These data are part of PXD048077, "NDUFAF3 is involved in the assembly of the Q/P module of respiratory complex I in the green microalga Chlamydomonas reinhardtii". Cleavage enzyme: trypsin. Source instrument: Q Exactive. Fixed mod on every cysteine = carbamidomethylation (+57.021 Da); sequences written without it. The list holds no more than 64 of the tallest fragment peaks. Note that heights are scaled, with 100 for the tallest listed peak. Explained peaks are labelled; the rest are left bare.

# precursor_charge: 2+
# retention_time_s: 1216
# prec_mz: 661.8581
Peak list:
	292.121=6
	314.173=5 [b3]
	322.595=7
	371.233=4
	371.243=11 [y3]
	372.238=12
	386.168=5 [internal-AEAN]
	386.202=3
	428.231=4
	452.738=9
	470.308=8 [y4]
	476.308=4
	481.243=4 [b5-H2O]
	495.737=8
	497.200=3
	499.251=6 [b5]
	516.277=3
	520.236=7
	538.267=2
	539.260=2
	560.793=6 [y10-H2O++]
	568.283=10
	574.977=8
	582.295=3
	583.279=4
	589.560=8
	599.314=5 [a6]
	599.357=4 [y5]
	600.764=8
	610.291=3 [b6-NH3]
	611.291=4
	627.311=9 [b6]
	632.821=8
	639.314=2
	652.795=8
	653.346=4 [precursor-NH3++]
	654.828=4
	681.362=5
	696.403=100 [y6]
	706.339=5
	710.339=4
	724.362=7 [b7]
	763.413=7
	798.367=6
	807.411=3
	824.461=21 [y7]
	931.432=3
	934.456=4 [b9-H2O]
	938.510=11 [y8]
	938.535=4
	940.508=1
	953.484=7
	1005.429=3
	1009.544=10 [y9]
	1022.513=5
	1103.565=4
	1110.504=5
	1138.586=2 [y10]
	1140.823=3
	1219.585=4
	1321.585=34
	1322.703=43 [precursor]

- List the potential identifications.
  LAEANQPEVPVR
Probability: 99%

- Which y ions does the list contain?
  y3, y4, y5, y6, y7, y8, y9 and y10.

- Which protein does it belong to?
  Uncharacterized protein (CHLRE_16g684950v5, A8IS96), residues 52 to 63.

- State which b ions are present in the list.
  b3, b5, b6 and b7.

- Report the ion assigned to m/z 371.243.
  The peak at m/z 371.243 is y3: the last 3 residues (PVR), charge 1+.